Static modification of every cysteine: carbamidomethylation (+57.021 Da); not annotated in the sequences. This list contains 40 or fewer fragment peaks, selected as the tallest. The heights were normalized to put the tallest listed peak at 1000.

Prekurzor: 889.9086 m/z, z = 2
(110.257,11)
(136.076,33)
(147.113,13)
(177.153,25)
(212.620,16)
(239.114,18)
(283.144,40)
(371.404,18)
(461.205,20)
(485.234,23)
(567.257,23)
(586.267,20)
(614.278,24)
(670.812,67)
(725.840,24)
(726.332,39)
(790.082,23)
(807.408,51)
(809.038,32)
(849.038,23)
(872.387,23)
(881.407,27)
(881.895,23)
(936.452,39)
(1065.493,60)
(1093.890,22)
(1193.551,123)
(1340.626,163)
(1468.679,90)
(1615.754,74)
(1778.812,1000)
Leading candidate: YFQFQEEGK[+8.0142]EGENR[+10.0083] (99%)
Elemental formula: C65[13C]12H109N15[15N]6O27
Bonds covered: 9 of 13
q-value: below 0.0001
From protein: Actin-related protein 2/3 complex subunit 2 (ARPC2, O15144)
Location: 128-141
Fragment ions: 136.076 = imm(Y), 283.144 = a2, 485.234 = y4, 586.267 = b4, 614.278 = y5, 670.812 = y11^2, 725.840 = y12-H2O^2, 726.332 = y12-NH3^2, 807.408 = y7, 936.452 = y8, 1065.493 = y9, 1193.551 = y10, 1340.626 = y11, 1468.679 = y12, 1615.754 = y13, 1778.812 = precursor

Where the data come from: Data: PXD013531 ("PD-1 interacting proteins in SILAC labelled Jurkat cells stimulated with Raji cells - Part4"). Sample organism: Homo sapiens. Experimental condition: strain: Jurkat T cells with heavy-labelled Raji B cells; material: PD-1-OST affinity-purified complexes from cell lysate; extract: Strep-Tactin affinity purification. Enzyme used for proteolysis: trypsin. For these measurements the instrument was Orbitrap Fusion Lumos. Fragment peaks have been charge-reduced to 1+ wherever their charge could be determined.